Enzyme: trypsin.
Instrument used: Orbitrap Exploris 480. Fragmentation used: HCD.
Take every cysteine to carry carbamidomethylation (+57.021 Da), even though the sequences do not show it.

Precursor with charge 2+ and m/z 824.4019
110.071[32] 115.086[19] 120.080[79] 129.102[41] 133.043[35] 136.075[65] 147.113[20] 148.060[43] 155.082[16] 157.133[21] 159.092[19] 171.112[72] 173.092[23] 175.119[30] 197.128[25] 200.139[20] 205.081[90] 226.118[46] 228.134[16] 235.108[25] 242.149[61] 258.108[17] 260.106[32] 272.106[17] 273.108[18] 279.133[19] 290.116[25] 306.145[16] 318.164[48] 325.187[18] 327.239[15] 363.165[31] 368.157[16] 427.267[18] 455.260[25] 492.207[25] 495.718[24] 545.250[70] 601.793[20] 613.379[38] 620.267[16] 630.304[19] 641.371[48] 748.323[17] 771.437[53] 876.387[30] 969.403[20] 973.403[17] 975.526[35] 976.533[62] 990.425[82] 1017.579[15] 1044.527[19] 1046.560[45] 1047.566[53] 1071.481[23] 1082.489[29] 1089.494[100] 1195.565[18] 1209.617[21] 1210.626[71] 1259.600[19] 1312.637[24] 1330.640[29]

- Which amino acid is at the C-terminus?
  The residue is glutamate (E).

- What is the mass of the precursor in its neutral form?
  1646.789 Da = 2 × (m/z − 1.00728).

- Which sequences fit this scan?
    YAQEQGAGAGGVLGAIGE [very high, 99%]

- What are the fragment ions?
  * 136.075 = Imm-Y
* 148.060 = y1+
* 205.081 = y2+
* 235.108 = b2+
* 242.149 = LGA internal
* 318.164 = y3+
* 363.165 = b3+
* 492.207 = b4+
* 620.267 = b5+
* 748.323 = b7+
* 876.387 = b9+
* 973.403 = b11-NH3+
* 990.425 = b11+
* 1071.481 = b12-H2O+
* 1089.494 = b12+
* 1259.600 = b14+
* 1312.637 = b15-H2O+
* 1330.640 = b15+

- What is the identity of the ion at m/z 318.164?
  The peak at m/z 318.164 is the ion y3+, which here means the last 3 residues (IGE), charge 1+.